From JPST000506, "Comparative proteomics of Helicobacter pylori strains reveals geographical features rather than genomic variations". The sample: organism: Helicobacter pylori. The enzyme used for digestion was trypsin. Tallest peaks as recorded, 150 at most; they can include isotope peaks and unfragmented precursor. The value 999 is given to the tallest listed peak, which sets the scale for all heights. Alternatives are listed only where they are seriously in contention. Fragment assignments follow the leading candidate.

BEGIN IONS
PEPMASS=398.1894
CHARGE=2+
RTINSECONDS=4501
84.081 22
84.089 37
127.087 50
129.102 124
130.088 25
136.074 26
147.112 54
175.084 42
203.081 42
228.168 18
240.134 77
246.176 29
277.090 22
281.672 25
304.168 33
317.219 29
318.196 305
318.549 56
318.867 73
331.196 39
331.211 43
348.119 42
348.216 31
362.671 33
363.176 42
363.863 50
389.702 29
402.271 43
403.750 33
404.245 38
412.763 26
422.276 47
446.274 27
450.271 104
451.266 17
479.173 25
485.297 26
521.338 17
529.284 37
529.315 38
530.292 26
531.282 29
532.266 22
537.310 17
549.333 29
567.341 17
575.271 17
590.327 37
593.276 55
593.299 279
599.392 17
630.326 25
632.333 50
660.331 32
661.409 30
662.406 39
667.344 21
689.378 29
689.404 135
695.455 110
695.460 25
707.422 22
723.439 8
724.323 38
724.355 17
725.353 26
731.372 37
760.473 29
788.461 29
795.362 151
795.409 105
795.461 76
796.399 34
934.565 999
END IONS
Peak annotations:
mz,ion
84.081,imm K-NH3
129.102,y1-H2O
130.088,y1-NH3
147.112,y1
203.081,b2
228.168,y2-H2O
246.176,y2
317.219,y3
362.671,y6²⁺
593.299,y5
660.331,y6-CH4SO
724.323,y6
Candidate peptides:
1. AMM[Oxidation]EAVK (prob. 0.90)
Modified residues: oxidation on M3 | Elemental formula: C32H58N8O11S2 | Share of listed intensity explained: 16% | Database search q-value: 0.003 | From protein: Putative peptidyl-prolyl cis-trans isomerase HP_0175 (HP_0175, P56112) | Protein's organism: Helicobacter pylori | Measured neutral mass: 794.364 Da | Order not shown by the fragments: M3-E4